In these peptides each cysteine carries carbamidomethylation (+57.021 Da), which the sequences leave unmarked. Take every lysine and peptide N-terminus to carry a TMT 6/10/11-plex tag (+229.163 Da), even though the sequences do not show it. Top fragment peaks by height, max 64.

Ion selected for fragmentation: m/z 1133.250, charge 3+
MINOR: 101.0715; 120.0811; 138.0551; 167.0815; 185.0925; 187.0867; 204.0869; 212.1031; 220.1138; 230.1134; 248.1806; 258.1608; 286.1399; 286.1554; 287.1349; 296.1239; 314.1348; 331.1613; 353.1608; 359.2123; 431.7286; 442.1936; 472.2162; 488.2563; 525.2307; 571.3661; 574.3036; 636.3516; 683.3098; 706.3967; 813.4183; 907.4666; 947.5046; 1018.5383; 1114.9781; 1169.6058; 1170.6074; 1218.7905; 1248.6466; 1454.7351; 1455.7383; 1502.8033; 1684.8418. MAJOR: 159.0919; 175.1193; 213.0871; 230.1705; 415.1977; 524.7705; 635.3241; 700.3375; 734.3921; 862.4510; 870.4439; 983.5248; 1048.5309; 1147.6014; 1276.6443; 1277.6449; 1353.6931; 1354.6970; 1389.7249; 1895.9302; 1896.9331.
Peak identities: 175.1193: y1, 700.3375: y6, 813.4183: y7, 870.4439: y8, 983.5248: y9, 1169.6058: y10, 1353.6931: y12, 1454.7351: y13, 1895.9302: y17, 1455.7383: y25^2, 359.2123: b1, 488.2563: b2, 635.3241: b3, 734.3921: b4, 862.4510: b5, 1048.5309: b6, 1147.6014: b7, 1276.6443: b8, 1389.7249: b9, 1502.8033: b10, 287.1349: y2-NH3, 472.2162: y4-NH3, 683.3098: y6-NH3, 706.3967: a4, 1248.6466: a8, 167.0815: int PS-H2O, 185.0925: int PS, 212.1031: int PN, 213.0871: int PD, 230.1134: int TQ, 258.1608: int WV-CO, 286.1399: int TPS, 286.1554: int WV, 296.1239: int PDT-H2O, 314.1348: int PDT, 331.1613: int TQT, 415.1977: int WVE, 442.1936: int PDTQ, 101.0715: imm. Q, 120.0811: imm. F, 159.0919: imm. W, 230.1705: whole tag, 1170.6074: y10 isotope, 1277.6449: b8 isotope, 1354.6970: y12 isotope, 1896.9331: y17 isotope
Putative peptide: EEFVQWVELLPDTQTPSWLGLPNNAER - 0.99
Formula: C152[13C]4H234N37[15N]O47 | Calculated monoisotopic mass: 3396.7193 Da | Share of listed intensity explained: 89% | Cleavages seen: 18 of 26 | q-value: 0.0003 | Species: Homo sapiens | Observed mass: 3396.728 Da

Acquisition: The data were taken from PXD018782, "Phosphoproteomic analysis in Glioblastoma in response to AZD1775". Organism: Homo sapiens. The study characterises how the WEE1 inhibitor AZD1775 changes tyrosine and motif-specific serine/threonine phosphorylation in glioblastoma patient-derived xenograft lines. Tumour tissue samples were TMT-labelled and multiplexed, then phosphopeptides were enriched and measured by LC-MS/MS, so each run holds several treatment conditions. Cleavage enzyme: trypsin. Ion dissociation was performed by HCD.